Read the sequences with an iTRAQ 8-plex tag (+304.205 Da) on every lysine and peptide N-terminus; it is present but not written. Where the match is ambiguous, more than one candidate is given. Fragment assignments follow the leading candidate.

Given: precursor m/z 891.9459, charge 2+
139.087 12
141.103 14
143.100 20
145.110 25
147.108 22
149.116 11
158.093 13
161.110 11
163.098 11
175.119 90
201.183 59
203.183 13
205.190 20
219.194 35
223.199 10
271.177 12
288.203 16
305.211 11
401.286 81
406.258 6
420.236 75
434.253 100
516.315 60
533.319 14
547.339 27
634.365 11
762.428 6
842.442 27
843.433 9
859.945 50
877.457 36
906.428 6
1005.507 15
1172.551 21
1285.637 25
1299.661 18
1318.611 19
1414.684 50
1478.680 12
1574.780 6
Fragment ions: 175.12 (y1); 288.20 (y2); 401.29 (y3); 516.32 (y4); 906.43 (y7); 434.25 (b1); 547.34 (b2); 634.37 (b3); 762.43 (b4); 877.46 (b5); 1005.51 (b6); 158.09 (y1-17); 271.18 (y2-17); 1172.55 (y10-64); 1285.64 (y11-64); 1318.61 (b9-64); 406.26 (a1); 859.95 (precursor-64^2+); 305.21 (whole tag)
Peptide matches:
1. ELSQDQM[+15.9949]DDILR | 99%
Modifications: oxidation on M7 | Precursor error: +0.0 ppm | Intensity explained: 56% | Bond coverage: 10 of 11 | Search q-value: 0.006 | Source protein: Sodium/potassium-transporting ATPase subunit alpha (A0A3Q1G984) | Protein positions: 659-670 | Residues whose order the peaks leave open: M7-D8

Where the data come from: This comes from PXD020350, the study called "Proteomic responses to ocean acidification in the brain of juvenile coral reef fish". The specimen is from Acanthochromis polyacanthus. Sample details: material: whole brain; time: juvenile, 5 weeks old; extract: protein, tryptic peptides, SCX fractionated; mixed channels: control and elevated CO2 (short-term, long-term, inter-generational) for sensitive and tolerant parental phenotypes. The sample was digested using trypsin. These spectra were measured on Q Exactive HF.